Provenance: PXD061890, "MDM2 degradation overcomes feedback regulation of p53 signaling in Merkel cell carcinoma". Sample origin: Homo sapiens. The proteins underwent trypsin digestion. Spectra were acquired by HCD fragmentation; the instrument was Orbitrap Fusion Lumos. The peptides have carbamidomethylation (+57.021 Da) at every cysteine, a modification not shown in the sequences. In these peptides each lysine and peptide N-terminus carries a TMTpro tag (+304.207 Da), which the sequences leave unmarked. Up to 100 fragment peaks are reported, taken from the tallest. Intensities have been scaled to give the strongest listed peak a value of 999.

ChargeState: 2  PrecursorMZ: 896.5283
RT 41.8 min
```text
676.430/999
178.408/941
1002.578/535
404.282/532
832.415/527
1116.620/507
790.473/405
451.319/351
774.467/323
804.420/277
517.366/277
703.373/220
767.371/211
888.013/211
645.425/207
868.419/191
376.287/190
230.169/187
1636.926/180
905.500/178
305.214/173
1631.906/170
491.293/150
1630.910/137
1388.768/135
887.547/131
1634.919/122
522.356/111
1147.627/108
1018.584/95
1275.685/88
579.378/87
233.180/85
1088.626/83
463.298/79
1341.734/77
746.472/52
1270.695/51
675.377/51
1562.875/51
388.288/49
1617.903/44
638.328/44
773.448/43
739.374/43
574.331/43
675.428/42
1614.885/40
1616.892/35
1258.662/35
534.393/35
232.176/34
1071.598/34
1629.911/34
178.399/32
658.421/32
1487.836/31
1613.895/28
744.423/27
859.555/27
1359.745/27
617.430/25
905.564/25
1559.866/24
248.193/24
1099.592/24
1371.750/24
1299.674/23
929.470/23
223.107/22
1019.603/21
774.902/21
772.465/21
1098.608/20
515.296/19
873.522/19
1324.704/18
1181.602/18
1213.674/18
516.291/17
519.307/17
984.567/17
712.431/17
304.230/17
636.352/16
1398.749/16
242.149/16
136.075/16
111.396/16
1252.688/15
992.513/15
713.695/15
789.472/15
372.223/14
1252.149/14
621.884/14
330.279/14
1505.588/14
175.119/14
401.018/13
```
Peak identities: 451.319: y1, 522.356: y2, 579.378: y3, 676.430: y4, 790.473: y5, 905.500: y6, 1018.584: y7, 1147.627: y8, 1275.685: y9, 1388.768: y10, 404.282: b1, 517.366: b2, 645.425: b3, 774.467: b4, 887.547: b5, 1002.578: b6, 1116.620: b7, 1213.674: b8, 1270.695: b9, 1341.734: b10, 658.421: y4-H2O, 773.448: y5-NH3, 1258.662: y9-NH3, 1371.750: y10-NH3, 984.567: b6-H2O, 1098.608: b7-H2O, 1099.592: b7-NH3, 1252.688: b9-H2O, 1324.704: b10-NH3, 376.287: a1, 617.430: a3, 746.472: a4, 859.555: a5, 1088.626: a7, 888.013: precursor-NH3^2, 242.149: int. LQ, 305.214: cleaved tag
Putative peptide: VLQELDNPGAK, 0.99
Elemental formula: C67[13C]14H136N16[15N]4O24
Calculated monoisotopic mass: 1791.0387 Da
Precursor error: +1.8 ppm
Intensity explained: 57%
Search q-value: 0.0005
Source protein: X-ray repair cross-complementing protein 6 (XRCC6, P12956)
Protein positions: 104-114
Organism: Homo sapiens
Measured neutral mass: 1791.042 Da
Termini: one end was not made by the enzyme
Order not shown by the fragments: none